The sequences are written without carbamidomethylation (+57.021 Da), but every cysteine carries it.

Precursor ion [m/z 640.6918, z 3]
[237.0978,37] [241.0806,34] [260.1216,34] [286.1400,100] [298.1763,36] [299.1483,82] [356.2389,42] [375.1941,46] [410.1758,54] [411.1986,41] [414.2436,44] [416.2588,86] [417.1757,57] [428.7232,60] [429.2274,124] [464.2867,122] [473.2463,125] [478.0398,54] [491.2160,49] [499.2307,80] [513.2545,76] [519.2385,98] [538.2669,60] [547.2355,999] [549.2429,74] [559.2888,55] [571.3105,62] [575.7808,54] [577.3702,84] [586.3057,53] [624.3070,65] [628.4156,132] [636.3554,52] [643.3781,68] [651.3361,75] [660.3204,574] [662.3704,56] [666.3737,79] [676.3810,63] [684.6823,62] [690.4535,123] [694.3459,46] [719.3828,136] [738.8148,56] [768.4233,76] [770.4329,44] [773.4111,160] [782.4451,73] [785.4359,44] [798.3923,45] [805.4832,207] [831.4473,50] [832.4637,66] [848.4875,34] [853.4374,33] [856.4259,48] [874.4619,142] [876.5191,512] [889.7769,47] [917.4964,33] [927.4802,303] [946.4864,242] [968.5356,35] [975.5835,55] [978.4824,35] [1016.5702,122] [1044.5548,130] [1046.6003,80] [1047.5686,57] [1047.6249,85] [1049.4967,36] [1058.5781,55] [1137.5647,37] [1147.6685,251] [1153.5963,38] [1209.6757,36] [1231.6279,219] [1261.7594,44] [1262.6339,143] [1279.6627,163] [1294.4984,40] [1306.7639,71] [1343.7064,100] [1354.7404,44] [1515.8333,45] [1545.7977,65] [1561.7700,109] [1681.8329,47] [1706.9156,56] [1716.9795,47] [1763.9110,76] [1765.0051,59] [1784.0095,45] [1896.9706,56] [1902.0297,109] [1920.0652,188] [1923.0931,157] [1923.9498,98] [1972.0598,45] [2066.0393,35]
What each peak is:
286.1400,int VAD
410.1758,b4+
428.7232,b8-H2O++
464.2867,y4+
473.2463,b9++
519.2385,a5+
547.2355,b5+
577.3702,y5+
660.3204,b6+
690.4535,y6+
773.4111,b7+
805.4832,y7+
848.4875,y16++
874.4619,b8+
876.5191,y8+
927.4802,b9-H2O+
975.5835,y9+
1044.5548,b10+
1147.6685,y11+
1343.7064,b13+
1765.0051,y17-H2O+
1920.0652,precursor+
Sequence: HSGQHLITAVADLLFGLK
Estimated probability: 99%
Modifications: none
Monoisotopic mass: 1919.0629 Da
Error: -4.8 ppm
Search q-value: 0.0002
Peptide ends: one end was not made by the enzyme
Residues whose order the peaks leave open: H1-S2, G3-Q4, F15-K18

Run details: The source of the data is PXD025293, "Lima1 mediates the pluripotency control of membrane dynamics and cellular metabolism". Species sampled: Mus musculus. The sample: treatment: proximity-dependent biotinylation of Lima1 interactors; extract: anti-biotin antibody enrichment of biotinylated peptides. The protease used was trypsin. Acquisition was done on timsTOF Pro. Peaks come from MaxQuant's processed lists, in which most multiply charged fragments are given as 1+.